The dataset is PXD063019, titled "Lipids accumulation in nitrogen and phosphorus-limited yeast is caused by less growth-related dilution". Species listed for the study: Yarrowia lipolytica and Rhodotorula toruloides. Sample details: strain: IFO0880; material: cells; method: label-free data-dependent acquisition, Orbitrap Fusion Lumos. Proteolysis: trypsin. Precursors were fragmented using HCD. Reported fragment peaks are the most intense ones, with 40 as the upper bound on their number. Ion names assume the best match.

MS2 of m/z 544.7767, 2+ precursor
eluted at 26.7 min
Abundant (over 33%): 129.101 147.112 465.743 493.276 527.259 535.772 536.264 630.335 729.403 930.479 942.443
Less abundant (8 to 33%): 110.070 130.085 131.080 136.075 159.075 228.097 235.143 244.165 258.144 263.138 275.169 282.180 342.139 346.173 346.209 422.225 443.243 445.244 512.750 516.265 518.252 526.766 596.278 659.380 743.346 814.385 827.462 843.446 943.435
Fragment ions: 147.112 y(1); 275.169 y(2); 346.209 y(3); 493.276 y(4); 630.335 y(5); 729.403 y(6); 843.446 y(7); 422.225 y(7)^2+; 930.479 y(8); 465.743 y(8)^2+; 516.265 y(9)^2+; 159.075 b(2); 596.278 b(6); 743.346 b(7); 814.385 b(8); 942.443 b(9); 129.101 y(1)-H2O; 130.085 y(1)-NH3; 258.144 y(2)-NH3; 228.097 b(3)-H2O; 342.139 b(4)-H2O; 131.080 a(2); 535.772 parent-H2O^2+; 536.264 parent-NH3^2+; 110.070 Imm-H
Sequence: GTSNVHFAQK [almost certain, 99%]
Mods: none
Formula: C47H73N15O15
Monoisotopic mass: 1087.5411 Da
Matched intensity: 77%
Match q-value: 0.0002
Cleavage: one end was not made by the enzyme
Stretches of unproven order: none